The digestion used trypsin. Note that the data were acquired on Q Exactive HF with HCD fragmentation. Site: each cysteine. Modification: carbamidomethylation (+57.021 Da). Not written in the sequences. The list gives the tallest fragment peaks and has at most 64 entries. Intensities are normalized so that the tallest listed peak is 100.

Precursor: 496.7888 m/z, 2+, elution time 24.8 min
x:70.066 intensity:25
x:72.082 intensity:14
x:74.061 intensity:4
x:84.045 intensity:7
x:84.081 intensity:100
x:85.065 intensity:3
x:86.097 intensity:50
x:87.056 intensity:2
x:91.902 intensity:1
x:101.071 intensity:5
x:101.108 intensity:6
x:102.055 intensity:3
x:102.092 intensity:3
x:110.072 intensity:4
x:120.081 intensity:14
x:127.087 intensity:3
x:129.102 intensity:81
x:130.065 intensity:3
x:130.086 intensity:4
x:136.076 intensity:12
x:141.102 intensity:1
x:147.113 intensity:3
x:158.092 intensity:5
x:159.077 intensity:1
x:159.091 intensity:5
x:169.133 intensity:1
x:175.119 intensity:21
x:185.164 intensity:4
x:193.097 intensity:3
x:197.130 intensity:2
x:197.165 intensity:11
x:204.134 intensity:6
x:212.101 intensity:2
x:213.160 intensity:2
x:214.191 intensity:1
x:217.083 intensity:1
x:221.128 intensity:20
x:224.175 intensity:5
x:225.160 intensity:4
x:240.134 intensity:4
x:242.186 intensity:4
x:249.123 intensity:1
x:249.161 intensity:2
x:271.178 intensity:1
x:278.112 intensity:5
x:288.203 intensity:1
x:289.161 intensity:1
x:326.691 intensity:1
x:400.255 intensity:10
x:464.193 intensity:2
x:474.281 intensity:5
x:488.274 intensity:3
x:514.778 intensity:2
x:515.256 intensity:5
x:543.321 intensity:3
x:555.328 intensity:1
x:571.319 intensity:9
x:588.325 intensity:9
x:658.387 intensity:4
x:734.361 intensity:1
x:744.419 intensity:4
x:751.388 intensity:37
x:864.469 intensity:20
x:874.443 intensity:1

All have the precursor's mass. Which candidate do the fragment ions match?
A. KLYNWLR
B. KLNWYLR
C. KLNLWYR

Answer: A
Matched b and y ions by option: 7 for A, 5 for B and 4 for C.

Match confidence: 99%
Fragment ions:
Imm-K-NH3	84.08
Imm-L/I	86.10
y5	751.39
y1	175.12
y6	864.47
Imm-Y	136.08
y4	588.33
a1	101.11
Imm-W	159.09
y1-NH3	158.09
y3	474.28
b2-H2O	224.18
b2	242.19
b2-NH3	225.16
p-NH3++	488.27
Imm-N	87.06
internal-YNW	464.19
a2	214.19
y2	288.20
y5-NH3	734.36
y2-NH3	271.18